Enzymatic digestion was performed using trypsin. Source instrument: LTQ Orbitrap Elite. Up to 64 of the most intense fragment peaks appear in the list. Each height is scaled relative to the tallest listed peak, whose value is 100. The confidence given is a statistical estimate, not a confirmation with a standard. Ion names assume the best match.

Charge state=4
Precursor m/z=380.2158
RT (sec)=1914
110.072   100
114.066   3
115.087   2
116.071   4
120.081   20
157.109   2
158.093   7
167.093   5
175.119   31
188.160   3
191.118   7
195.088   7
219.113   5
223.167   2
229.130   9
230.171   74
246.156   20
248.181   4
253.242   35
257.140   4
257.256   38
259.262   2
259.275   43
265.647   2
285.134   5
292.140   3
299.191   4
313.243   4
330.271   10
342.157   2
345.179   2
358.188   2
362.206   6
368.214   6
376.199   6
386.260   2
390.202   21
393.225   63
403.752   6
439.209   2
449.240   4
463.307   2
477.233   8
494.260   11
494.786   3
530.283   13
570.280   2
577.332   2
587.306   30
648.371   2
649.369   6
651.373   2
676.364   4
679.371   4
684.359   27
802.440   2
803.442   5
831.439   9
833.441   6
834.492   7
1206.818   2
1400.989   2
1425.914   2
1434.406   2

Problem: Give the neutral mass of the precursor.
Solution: That works out to 1516.834 Da: (m/z − 1.00728) × 4.

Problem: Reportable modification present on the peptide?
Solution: Reportable modification: yes; a TMT 6/10/11-plex tag on the N-terminus, carbamidomethylation on C1 and a TMT 6/10/11-plex tag on K3.

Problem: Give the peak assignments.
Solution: 175.12 (y(1) +R), 246.16 (y(2) +A), 393.23 (y(3) +F), 530.28 (y(4) +H), 265.65 (y(4)++), 587.31 (y(5) +G), 684.36 (y(6) +P), 390.20 (b(1) +[TMT6plex]-C[Carbamidomethyl]), 477.23 (b(2) +S), 834.49 (b(3) +K[TMT6plex]), 494.79 (b(5)++ +PG), 157.11 (y(1)-H2O), 158.09 (y(1)-NH3), 229.13 (y(2)-NH3), 376.20 (y(3)-NH3), 570.28 (y(5)-NH3), 362.21 (a(1)), 449.24 (a(2)), 167.09 (int GH-CO), 191.12 (int FA-CO), 195.09 (int GH), 219.11 (int FA), 257.14 (int HF-CO), 285.13 (int HF), 292.14 (int PGH), 342.16 (int GHF), 439.21 (int PGHF), 110.07 (imm. H), 120.08 (imm. F), 230.17 (intact tag)

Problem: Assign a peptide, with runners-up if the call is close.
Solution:
1. [TMT6plex]-C[Carbamidomethyl]SK[TMT6plex]PGHFAR (confidence 99%)